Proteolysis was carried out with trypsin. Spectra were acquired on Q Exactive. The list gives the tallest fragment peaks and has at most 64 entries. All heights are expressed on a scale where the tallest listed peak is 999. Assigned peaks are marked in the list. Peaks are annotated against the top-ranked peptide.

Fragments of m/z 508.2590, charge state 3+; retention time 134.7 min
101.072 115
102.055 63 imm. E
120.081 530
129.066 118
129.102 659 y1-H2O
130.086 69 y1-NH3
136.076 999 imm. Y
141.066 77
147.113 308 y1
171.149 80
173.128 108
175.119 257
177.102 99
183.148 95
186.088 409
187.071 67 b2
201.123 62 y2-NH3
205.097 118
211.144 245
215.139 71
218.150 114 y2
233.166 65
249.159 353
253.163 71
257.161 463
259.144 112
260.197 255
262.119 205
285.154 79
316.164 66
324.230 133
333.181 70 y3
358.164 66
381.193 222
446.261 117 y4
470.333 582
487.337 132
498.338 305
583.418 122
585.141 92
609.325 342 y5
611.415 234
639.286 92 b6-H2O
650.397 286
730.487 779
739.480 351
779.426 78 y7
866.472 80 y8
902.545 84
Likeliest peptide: ADLEEVSGLYLDAK
How sure: 99%
Modified residues: none | Chemical formula: C67H107N15O25 | Calculated mass: 1521.7563 Da | Precursor mass error: -0.7 ppm | Intensity explained: 30% | Backbone bonds with an ion: 8 of 13 | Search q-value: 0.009 | Neutral mass: 1521.755 Da